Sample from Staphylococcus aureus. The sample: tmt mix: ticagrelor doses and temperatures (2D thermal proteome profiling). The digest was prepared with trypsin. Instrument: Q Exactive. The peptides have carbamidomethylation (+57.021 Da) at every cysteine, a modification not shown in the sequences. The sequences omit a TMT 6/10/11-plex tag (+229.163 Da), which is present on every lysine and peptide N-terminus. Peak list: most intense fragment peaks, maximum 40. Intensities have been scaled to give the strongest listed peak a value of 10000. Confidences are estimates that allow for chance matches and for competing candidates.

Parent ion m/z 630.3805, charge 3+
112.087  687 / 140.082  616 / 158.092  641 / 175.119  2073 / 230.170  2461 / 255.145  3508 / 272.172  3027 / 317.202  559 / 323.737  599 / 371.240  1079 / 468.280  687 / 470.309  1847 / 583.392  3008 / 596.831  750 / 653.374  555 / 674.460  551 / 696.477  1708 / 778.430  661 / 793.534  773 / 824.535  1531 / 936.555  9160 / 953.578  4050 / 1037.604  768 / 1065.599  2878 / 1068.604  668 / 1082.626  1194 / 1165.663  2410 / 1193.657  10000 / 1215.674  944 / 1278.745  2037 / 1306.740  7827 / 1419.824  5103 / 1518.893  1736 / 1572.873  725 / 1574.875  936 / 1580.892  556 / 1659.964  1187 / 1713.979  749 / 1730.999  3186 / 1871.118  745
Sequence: SKFDEQIIVVPR [very strong]
Formula: C81[13C]8H147N19[15N]2O23 | Calculated monoisotopic mass: 1888.1188 Da | Error: +0.5 ppm | Residues the ladder does not order: none
Annotated peaks: 175.119 = y1, 272.172 = y2, 371.240 = y3, 470.309 = y4, 583.392 = y5, 696.477 = y6, 824.535 = y7, 953.578 = y8, 1068.604 = y9, 1215.674 = y10, 317.202 = b1, 674.460 = b2, 936.555 = b4, 1065.599 = b5, 1193.657 = b6, 1306.740 = b7, 1419.824 = b8, 1518.893 = b9, 158.092 = y1-NH3, 255.145 = y2-NH3, 793.534 = a3, 1037.604 = a5, 1165.663 = a6, 1278.745 = a7, 112.087 = R-NH3 immonium, 230.170 = intact tag